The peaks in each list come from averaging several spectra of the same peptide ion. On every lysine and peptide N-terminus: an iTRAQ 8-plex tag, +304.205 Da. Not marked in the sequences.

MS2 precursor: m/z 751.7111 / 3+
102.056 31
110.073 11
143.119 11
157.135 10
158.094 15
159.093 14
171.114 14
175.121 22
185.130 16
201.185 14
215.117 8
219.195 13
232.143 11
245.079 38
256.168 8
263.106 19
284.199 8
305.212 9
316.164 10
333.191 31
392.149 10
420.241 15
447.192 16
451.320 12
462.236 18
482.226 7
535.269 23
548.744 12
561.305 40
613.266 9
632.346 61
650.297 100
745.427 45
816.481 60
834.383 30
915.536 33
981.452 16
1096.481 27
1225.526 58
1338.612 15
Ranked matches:
1) DDDPSFDELVALAVETGR (99%)
Calculated monoisotopic mass: 2252.1115 Da
Protein match: PTS system mannose-specific EIIAB component (manX, P69797)
Protein positions: 106-123
Organism: Escherichia coli
Residues whose order the peaks leave open: P4-S5, V10-A11
What each peak is:
650.297  b3
632.346  y6
1225.526  b8
745.427  y7
561.305  y5
245.079  internal DE
915.536  y9
333.191  y3
102.056  immonium E
834.383  b5
1096.481  b7
535.269  b2
175.121  y1
263.106  internal FD
462.236  y4
981.452  b6
447.192  internal DPSF
185.130  internal AL
158.094  y1-NH3
420.241  b1
1338.612  b9
171.114  internal VA
232.143  y2
143.119  internal VA-CO
316.164  y3-NH3
157.135  internal AL-CO
392.149  internal FDE
305.212  cleaved tag
256.168  internal ALA
284.199  internal LVA
215.117  y2-NH3

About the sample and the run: The sample is from Escherichia coli. Fragmentation by HCD.